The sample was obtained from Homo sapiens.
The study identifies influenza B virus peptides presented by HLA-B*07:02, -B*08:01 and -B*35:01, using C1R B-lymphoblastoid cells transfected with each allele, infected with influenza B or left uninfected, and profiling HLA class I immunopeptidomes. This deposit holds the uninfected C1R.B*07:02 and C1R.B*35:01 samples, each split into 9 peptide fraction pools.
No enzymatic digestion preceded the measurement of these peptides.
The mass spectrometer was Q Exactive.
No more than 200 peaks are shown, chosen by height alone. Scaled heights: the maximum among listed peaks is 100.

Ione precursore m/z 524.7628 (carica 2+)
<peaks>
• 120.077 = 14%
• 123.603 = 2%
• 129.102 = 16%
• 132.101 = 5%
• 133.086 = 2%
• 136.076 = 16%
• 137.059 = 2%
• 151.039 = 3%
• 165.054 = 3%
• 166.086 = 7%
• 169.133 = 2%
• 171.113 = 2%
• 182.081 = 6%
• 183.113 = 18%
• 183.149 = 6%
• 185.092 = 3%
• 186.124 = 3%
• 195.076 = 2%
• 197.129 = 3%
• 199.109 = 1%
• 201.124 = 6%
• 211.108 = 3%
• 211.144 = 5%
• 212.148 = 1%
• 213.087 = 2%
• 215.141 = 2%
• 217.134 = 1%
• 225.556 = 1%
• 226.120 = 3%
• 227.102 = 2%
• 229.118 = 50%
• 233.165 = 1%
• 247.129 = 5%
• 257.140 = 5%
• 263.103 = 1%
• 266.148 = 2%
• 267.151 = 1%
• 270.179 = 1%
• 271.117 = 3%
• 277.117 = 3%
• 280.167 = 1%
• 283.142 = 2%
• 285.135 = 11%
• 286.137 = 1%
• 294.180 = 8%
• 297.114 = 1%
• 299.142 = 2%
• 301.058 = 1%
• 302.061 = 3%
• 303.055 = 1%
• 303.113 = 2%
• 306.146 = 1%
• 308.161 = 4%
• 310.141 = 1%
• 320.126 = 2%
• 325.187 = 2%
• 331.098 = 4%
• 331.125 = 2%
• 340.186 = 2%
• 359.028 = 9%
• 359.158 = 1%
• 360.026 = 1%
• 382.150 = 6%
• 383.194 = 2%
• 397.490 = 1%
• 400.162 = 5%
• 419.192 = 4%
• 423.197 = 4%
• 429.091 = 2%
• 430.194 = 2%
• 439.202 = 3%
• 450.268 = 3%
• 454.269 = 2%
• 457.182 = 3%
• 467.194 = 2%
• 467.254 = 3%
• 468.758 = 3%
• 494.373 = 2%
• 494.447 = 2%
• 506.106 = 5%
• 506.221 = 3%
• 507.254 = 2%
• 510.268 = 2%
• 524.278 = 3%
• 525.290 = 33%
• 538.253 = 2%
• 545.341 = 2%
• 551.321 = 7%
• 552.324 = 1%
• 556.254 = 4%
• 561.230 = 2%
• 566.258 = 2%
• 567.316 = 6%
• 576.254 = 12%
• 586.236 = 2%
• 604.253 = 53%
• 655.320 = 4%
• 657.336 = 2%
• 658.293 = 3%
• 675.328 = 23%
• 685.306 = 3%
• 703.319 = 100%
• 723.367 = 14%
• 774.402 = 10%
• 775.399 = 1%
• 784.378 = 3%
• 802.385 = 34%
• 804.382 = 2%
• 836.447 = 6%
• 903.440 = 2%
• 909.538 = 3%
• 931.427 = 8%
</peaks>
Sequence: HFDGFVVEV [0.99]
Mods: none
Calculated monoisotopic mass: 1047.5025 Da
Precursor mass error: +8.1 ppm
Bonds covered: 7 of 8
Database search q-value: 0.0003
Species: Homo sapiens
Residues whose order the peaks leave open: H1-F2
Peak annotations:
703.319,b6
604.253,b5
229.118,y2-H2O
802.385,b7
675.328,a6
576.254,a5
285.135,b2
931.427,b8
382.150,b3-H2O
247.129,y2
400.162,b3
257.140,a2
419.192,DGFV internal
784.378,b7-H2O
457.182,b4
685.306,b6-H2O
467.194,FDGF internal
903.440,a8
586.236,b5-H2O
320.126,FDG internal
263.103,FD internal
286.137,b2 isotope